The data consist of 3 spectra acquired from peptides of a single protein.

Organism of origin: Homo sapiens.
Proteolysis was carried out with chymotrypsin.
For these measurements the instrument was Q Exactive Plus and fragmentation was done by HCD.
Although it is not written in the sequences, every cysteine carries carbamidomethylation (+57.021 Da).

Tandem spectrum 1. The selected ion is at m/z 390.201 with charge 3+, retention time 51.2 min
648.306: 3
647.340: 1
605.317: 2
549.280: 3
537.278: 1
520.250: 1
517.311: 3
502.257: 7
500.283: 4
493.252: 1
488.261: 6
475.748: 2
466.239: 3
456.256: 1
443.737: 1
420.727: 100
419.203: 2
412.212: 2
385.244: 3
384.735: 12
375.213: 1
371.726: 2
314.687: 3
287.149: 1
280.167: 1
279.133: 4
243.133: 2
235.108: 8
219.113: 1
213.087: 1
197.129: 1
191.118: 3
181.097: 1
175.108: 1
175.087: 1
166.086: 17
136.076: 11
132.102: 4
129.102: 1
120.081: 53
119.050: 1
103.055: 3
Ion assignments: y1 +F (166.086), y7^2+ (475.748), y8^2+ +F (549.280), b2 +AF (219.113), b3 +R (375.213), b5^2+ +PR (314.687), b7^2+ +PN[Deamidated] (420.727), b8^2+ +Y (502.257), b7-NH3^2+ (412.212), b8-H2O^2+ (493.252), a2 (191.118), internal PN[Deamidated] (213.087), internal PRPN[Deamidated] (466.239), imm F (120.081), imm Y (136.076)
What it could be:
* AFRPRPN[Deamidated]YF, 0.98

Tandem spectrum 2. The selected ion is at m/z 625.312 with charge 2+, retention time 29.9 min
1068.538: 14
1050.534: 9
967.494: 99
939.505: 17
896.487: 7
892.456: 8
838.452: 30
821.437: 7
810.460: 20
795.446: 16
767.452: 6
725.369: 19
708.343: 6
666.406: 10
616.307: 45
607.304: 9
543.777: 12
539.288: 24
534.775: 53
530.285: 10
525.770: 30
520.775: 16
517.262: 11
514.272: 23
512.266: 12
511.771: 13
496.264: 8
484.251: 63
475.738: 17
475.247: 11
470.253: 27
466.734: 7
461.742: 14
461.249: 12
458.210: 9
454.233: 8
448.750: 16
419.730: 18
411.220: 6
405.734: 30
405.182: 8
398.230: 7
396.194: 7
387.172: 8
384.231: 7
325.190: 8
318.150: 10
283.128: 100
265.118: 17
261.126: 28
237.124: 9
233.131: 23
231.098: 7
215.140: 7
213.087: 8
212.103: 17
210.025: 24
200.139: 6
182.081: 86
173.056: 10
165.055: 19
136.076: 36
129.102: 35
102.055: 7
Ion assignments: y1 +Y (182.081), y2 +T (283.128), y7 (892.456), y9^2+ +GK (539.288), b2 +GN[Deamidated] (173.056), b5 +GKR (514.272), b7 +PN (725.369), b8 +L (838.452), b8^2+ (419.730), b9 +E (967.494), b9^2+ (484.251), b10 +T (1068.538), b10^2+ (534.775), y2-H2O (265.118), y9-H2O^2+ (530.285), b5-H2O (496.264), b7-NH3 (708.343), b8-NH3^2+ (411.220), b9-H2O^2+ (475.247), b9-NH3^2+ (475.738), b10-H2O (1050.534), b10-H2O^2+ (525.770), a8 (810.460), a9 (939.505), prec-H2O^2+ (616.307), internal PN (212.103), internal ET-H2O (213.087), internal ET (231.098), internal PNLE (454.233), imm E (102.055), imm Y (136.076)
What it could be:
* GN[Deamidated]GKRPNLETY, 0.98

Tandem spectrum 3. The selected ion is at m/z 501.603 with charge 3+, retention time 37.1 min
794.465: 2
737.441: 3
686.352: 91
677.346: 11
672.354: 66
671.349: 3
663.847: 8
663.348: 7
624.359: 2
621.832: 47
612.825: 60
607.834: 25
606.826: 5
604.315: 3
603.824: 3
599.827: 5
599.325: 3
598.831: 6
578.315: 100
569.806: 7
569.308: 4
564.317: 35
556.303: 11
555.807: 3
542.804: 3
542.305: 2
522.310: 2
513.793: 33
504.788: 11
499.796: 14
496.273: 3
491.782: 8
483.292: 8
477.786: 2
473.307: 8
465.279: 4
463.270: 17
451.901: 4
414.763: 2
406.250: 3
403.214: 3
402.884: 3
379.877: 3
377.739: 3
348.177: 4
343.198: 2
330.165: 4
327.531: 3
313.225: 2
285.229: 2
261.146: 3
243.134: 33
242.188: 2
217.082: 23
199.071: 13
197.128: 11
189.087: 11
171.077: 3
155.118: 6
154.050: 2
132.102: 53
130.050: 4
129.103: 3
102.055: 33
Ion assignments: y1 +L (132.102), y2 +E (261.146), y3 +S (348.177), b6^2+ (377.739), b7^2+ +G (406.250), b8^2+ +N (463.270), b9^2+ +T (513.793), b10^2+ +E (578.315), b11^2+ +S (621.832), b12^2+ +E (686.352), y2-H2O (243.134), y3-H2O (330.165), b5-NH3 (624.359), b6-NH3 (737.441), b7-NH3 (794.465), b9-H2O^2+ (504.788), b10-H2O^2+ (569.308), b10-NH3^2+ (569.806), b11-H2O^2+ (612.825), b12-H2O^2+ (677.346), internal ES-CO (189.087), internal ES-H2O (199.071), internal ES (217.082), imm E (102.055)
What it could be:
* RIRSQIGNTESEL, 0.99

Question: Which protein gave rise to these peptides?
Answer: Ganglioside-induced differentiation-associated protein 1 (GDAP1, Q8TB36).

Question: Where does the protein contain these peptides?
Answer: RIRSQIGNTESEL (159-171), GNGKRPNLETY (269-279), AFRPRPNYF (350-358).

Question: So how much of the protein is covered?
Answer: The covered part amounts to 33 of 358 residues (9%).